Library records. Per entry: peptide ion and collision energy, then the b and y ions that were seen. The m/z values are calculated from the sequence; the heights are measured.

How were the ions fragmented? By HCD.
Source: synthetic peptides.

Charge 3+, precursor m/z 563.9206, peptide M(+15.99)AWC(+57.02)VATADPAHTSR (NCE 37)
175.1190:6.3 <y1>
219.0798:12.4 <b2>
250.6324:11.6 <y4++>
262.1510:3.5 <y2>
286.1510:4.1 <y5++>
334.6774:23.5 <y6++>
363.1987:9.4 <y3>
392.1908:4.7 <y7++>
405.1591:14.9 <b3>
427.7094:1.5 <y8++>
478.2332:4.8 <y9++>
500.2576:15.6 <y4>
513.7518:3.5 <y10++>
565.1898:2.1 <b4>
571.2947:10.2 <y5>
643.3013:1.5 <y12++>
664.2582:1.8 <b5>
668.3475:100.0 <y6>
783.3744:14.5 <y7>
854.4115:11.0 <y8>
955.4592:13.4 <y9>
1026.4963:19.1 <y10>
1125.5647:7.1 <y11>
1285.5953:1.6 <y12>

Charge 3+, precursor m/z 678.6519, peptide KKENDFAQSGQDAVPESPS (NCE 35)
106.0499:3.3 <y1>
129.1022:31.8 <b2++>
203.1026:100.0 <y2>
257.1972:1.7 <b2>
290.1347:17.6 <y3>
386.2398:1.0 <b3>
481.2405:1.5 <b8++>
516.2300:10.0 <y5>
553.2673:2.5 <b10++>
615.2985:3.2 <y6>
615.3097:3.2 <b5>
674.8101:7.4 <b12++>
710.3286:9.0 <b13++>
759.8628:7.9 <b14++>
762.3781:4.6 <b6>
833.4152:4.4 <b7>
961.4738:4.5 <b8>
1048.5059:1.7 <b9>
1105.5272:1.5 <b10>

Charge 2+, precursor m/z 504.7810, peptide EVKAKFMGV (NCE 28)
118.0863:28.8 <y1>
175.1077:58.0 <y2>
229.1183:16.7 <b2>
306.1482:17.1 <y3>
357.2133:3.3 <b3>
390.7255:79.9 <y7++>
428.2504:10.1 <b4>
440.2597:40.4 <y8++>
446.2415:39.5 <b8++>
453.2166:9.5 <y4>
556.3453:4.0 <b5>
581.3116:32.1 <y5>
652.3487:97.4 <y6>
703.4138:6.4 <b6>
780.4437:100.0 <y7>
834.4542:6.6 <b7>
891.4757:10.6 <b8>

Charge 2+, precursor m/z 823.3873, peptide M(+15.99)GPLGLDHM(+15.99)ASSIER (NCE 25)
175.1190:32.5 <y1>
302.1169:10.4 <b3>
304.1616:9.8 <y2>
415.2010:9.2 <b4>
472.2224:13.0 <b5>
504.2776:11.4 <y4>
585.3065:23.7 <b6>
591.3097:14.7 <y5>
616.2904:17.4 <y11++>
662.3468:13.8 <y6>
700.3334:27.7 <b7>
721.3588:100.0 <y13++>
749.8696:17.6 <y14++>
809.3822:31.5 <y7>
837.3923:12.2 <b8>
946.4411:37.4 <y8>
984.4277:7.5 <b9>
1055.4648:7.0 <b10>
1061.4680:42.8 <y9>
1174.5521:23.8 <y10>
1231.5736:51.6 <y11>
1471.6555:8.8 <b14>

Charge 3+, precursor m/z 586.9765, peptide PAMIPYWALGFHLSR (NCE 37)
169.0972:100.0 <b2>
175.1190:23.9 <y1>
256.6506:7.9 <y4++>
262.1510:13.3 <y2>
300.1376:76.7 <b3>
358.6956:8.7 <y6++>
375.2350:15.2 <y3>
413.2217:18.0 <b4>
415.2376:11.9 <y7++>
450.7561:4.0 <y8++>
510.2745:8.0 <b5>
512.2939:23.0 <y4>
543.7958:3.6 <y9++>
625.3275:3.5 <y10++>
659.3624:18.3 <y5>
673.3378:12.4 <b6>
673.8538:10.7 <y11++>
716.3839:91.3 <y6>
829.4679:60.4 <y7>
900.5050:79.7 <y8>
1086.5844:62.8 <y9>
1249.6477:15.1 <y10>
1346.7004:17.6 <y11>

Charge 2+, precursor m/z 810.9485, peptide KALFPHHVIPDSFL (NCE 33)
132.1019:8.5 <y1>
200.1394:12.2 <b2>
279.1703:43.0 <y2>
313.2234:18.7 <b3>
366.2024:9.9 <y3>
416.2348:40.7 <b7++>
460.2918:38.9 <b4>
465.7690:55.8 <b8++>
481.2293:2.6 <y4>
522.3111:35.5 <b9++>
557.3446:4.8 <b5>
570.8375:2.5 <b10++>
578.2820:100.0 <y5>
628.3510:10.5 <b11++>
671.8669:10.8 <b12++>
691.3661:18.0 <y6>
694.4035:26.8 <b6>
745.4012:3.4 <b13++>
831.4624:29.3 <b7>
927.4935:7.8 <y8>
930.5308:65.1 <b8>
1043.6149:98.1 <b9>
1064.5524:3.7 <y9>
1161.6051:13.7 <y10>
1255.6946:5.4 <b11>
1308.6736:3.1 <y11>
1342.7267:4.7 <b12>

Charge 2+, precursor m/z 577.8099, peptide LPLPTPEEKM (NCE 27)
150.0583:5.7 <y1>
211.1441:54.3 <b2>
278.1533:5.9 <y2>
324.2282:25.2 <b3>
407.1959:6.6 <y3>
416.1995:18.6 <y7++>
421.2809:1.9 <b4>
472.7415:13.6 <y8++>
521.2679:39.0 <y9++>
522.3286:6.1 <b5>
536.2385:1.3 <y4>
633.2913:19.1 <y5>
734.3389:4.8 <y6>
748.4240:8.0 <b7>
831.3917:100.0 <y7>
877.4666:15.2 <b8>
944.4758:26.6 <y8>
1005.5615:4.4 <b9>
1041.5286:8.7 <y9>

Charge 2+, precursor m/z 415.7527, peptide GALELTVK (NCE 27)
129.0659:33.4 <b2>
147.1128:13.0 <y1>
242.1499:9.7 <b3>
246.1812:13.0 <y2>
347.2289:19.4 <y3>
351.7234:31.1 <y6++>
371.1925:2.6 <b4>
460.3130:60.2 <y4>
589.3555:100.0 <y5>
702.4396:95.8 <y6>